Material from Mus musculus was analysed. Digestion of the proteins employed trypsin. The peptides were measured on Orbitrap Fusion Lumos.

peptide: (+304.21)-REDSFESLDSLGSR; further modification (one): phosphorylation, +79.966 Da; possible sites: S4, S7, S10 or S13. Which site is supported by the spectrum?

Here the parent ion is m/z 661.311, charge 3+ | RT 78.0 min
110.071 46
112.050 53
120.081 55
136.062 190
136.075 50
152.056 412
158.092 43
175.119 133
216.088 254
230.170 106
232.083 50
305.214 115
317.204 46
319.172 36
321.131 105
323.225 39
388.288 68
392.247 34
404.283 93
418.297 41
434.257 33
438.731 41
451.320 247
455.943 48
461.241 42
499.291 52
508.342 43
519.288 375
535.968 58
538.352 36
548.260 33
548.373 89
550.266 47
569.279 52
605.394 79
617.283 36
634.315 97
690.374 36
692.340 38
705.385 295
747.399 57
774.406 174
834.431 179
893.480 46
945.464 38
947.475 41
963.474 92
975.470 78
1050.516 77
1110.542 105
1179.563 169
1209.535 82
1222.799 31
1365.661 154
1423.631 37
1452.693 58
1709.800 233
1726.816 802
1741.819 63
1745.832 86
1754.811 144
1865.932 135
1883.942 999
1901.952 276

S4 accounts for y8 at 834.431, y9 at 963.474 and y10 at 1110.542, which S7 cannot do. For y5 at 519.288, y8 at 834.431 and y10 at 1110.542, S4 gives a match and placement on S10 gives none. Checked against y5 at 519.288, y8 at 834.431 and y10 at 1110.542: S4 fits, no fit for S13. The modified residue is S4: (+304.21)-REDS(+79.97)FESLDSLGSR.

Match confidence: 0.99
Explained peaks: 120.081 (imm F), 158.092 (y1-NH3), 175.119 (y1), 305.214 (whole tag), 319.172 (y3), 461.241 (b5-H3PO4^2), 519.288 (y5), 569.279 (b7-H3PO4^2), 617.283 (y6-NH3), 634.315 (y6), 705.385 (b3), 747.399 (y7), 774.406 (b4-H3PO4), 834.431 (y8), 945.464 (y9-H2O), 963.474 (y9), 1050.516 (b6-H3PO4), 1110.542 (y10), 1179.563 (y11-H3PO4), 1365.661 (b9-H3PO4), 1423.631 (y13-H3PO4), 1452.693 (b10-H3PO4)